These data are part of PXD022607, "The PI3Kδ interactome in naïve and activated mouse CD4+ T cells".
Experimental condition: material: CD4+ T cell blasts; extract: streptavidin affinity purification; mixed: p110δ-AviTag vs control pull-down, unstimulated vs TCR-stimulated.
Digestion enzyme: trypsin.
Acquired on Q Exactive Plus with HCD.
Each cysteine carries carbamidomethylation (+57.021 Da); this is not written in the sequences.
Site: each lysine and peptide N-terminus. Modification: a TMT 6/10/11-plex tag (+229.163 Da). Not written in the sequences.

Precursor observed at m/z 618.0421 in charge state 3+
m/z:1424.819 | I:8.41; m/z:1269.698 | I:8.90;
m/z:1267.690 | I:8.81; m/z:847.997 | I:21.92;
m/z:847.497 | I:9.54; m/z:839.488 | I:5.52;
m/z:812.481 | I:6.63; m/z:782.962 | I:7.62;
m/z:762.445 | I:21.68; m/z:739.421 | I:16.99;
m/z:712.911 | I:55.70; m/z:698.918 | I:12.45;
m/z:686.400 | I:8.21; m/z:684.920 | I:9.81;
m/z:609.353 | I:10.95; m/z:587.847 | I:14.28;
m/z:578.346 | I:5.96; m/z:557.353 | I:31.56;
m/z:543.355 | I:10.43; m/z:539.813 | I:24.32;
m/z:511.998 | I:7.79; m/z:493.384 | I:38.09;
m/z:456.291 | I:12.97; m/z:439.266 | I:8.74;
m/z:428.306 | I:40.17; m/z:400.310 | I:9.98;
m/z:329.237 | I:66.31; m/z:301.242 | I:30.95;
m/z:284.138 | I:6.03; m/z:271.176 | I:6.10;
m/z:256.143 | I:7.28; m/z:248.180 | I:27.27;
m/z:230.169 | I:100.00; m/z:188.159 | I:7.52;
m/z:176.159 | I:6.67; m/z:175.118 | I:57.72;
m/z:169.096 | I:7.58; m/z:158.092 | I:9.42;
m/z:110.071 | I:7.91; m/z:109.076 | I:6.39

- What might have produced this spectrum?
  VVPGSSKPWPALR [secure]

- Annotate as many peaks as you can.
  y1 175.118, y4 456.291, y6 739.421, y11 1424.819, y11++ 712.911, y12++ 762.445, b1 329.237, b2 428.306, b7++ 557.353, b9++ 698.918, b11++ 782.962, y1-NH3 158.092, y2-NH3 271.176, y4-NH3 439.266, a1 301.242, a2 400.310, internal PA 169.096, internal PW-CO 256.143, internal PW 284.138, internal PGSSK 686.400, cleaved tag 230.169

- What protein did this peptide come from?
  Structure-specific endonuclease subunit MUS81 (Mus81, Q91ZJ0), residues 174 to 186.

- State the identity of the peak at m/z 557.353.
  Identity of m/z 557.353: b7++ - the first 7 residues (VVPGSSK), charge 2+.

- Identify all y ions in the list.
  y1, y4, y6, y11 and y12.